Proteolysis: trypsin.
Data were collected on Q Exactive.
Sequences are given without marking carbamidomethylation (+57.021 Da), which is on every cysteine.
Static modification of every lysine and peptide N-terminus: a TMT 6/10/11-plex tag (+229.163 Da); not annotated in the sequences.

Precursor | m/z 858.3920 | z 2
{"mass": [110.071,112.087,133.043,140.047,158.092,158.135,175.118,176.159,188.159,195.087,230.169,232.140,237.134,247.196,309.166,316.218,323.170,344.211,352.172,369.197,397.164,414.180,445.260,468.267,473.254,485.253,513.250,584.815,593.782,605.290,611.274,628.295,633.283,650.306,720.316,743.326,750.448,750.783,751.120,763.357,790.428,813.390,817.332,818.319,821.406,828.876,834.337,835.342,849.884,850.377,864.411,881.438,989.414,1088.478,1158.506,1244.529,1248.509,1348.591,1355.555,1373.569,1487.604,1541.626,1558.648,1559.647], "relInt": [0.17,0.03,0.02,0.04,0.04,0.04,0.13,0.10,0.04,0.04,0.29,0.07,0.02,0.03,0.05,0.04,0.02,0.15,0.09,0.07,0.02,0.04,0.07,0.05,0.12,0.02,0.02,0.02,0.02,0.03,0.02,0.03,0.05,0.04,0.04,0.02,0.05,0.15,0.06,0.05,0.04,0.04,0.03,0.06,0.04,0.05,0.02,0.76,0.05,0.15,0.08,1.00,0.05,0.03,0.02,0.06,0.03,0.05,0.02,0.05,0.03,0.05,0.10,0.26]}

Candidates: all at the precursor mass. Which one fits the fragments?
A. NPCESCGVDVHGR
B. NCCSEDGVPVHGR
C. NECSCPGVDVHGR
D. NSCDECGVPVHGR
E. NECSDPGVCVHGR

Candidate E, NECSDPGVCVHGR. For the b and y ions, the match counts are 6 for A, 6 for B, 9 for C, 8 for D and 14 for E.

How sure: 99%
Identified fragments:
110.071 Imm-H
112.087 Imm-R-17
133.043 Imm-C(cam)
158.092 y1-17
175.118 y1
195.087 internal HG
230.169 intact tag
232.140 y2
237.134 internal VH
316.218 a1
344.211 b1
352.172 y3-17
369.197 y3
397.164 internal CVH
414.180 internal PGVC
445.260 a2
468.267 y4
473.254 b2
513.250 internal PGVCV
605.290 a3
611.274 y5-17
628.295 y5
633.283 b3
650.306 internal PGVCVH
720.316 b4
817.332 b5-18
818.319 b5-17
835.342 b5
849.884 precursor-17^2+
864.411 y8-17
881.438 y8
989.414 b7
1088.478 b8
1248.509 b9